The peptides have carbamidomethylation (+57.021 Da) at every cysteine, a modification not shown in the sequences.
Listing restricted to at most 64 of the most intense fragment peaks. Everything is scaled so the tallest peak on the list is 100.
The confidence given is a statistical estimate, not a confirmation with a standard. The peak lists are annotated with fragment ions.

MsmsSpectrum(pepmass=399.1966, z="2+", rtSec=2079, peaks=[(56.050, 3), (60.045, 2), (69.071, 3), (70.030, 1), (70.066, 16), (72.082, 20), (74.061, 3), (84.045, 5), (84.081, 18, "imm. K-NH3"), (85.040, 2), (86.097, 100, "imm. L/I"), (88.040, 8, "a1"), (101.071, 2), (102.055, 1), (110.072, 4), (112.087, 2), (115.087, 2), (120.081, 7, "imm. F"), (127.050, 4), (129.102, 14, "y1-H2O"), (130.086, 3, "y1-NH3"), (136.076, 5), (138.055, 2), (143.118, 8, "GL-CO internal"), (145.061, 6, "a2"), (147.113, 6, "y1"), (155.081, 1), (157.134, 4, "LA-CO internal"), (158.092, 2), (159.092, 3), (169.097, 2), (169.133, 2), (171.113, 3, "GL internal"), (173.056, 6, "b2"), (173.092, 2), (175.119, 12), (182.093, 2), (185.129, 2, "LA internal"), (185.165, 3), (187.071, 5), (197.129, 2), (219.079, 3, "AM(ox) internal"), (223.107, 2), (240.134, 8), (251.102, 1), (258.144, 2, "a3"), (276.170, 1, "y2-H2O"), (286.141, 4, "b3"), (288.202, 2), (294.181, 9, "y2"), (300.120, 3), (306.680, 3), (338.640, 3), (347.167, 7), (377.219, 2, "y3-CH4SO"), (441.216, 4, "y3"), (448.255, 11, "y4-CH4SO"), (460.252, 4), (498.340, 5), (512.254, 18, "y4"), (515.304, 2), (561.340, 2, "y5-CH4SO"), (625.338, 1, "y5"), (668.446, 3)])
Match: DGLAM(ox)FK
Reliability: confident, 99%
Mods: oxidation on M5
Theoretical neutral mass: 796.3789 Da
Matched intensity: 61%
Measured neutral mass: 796.379 Da
Residues whose order the peaks leave open: D1-G2

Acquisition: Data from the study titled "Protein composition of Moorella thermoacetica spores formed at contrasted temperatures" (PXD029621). Sample: Moorella thermoacetica ATCC 39073. Sample conditions: strain: ATCC 39073; material: spores; treatment: sporulation at 55 °C; medium: meat liver agar; extract: total spore protein extract. Enzyme: trypsin. Data were collected with HCD fragmentation on Exactive Plus.